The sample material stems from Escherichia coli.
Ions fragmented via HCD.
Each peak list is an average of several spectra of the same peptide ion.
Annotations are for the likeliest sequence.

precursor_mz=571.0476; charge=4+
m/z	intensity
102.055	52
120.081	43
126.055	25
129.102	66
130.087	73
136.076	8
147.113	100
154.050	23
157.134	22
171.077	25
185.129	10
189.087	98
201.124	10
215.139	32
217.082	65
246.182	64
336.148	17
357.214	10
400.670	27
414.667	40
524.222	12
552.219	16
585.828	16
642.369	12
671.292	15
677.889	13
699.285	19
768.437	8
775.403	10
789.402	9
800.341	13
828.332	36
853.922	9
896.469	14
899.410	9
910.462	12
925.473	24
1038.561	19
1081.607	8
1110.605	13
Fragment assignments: 147.113: y1, 246.182: y2, 585.828: y10²⁺, 642.369: y11²⁺, 677.889: y12²⁺, 217.082: b2, 828.332: b7, 853.922: b15²⁺, 129.102: y1-H2O, 130.087: y1-NH3, 357.214: y3-H2O, 189.087: a2, 800.341: a7, 157.134: AL-CO internal, 185.129: AL internal, 201.124: TV internal, 336.148: LE[+21.9819]A internal, 102.055: imm E, 120.081: imm F
Candidate sequences:
#1 SELEAFEVALENVRPTVEVK + a sodium ion in place of a proton (+21.982 Da) (site open) (0.99)
Species: Escherichia coli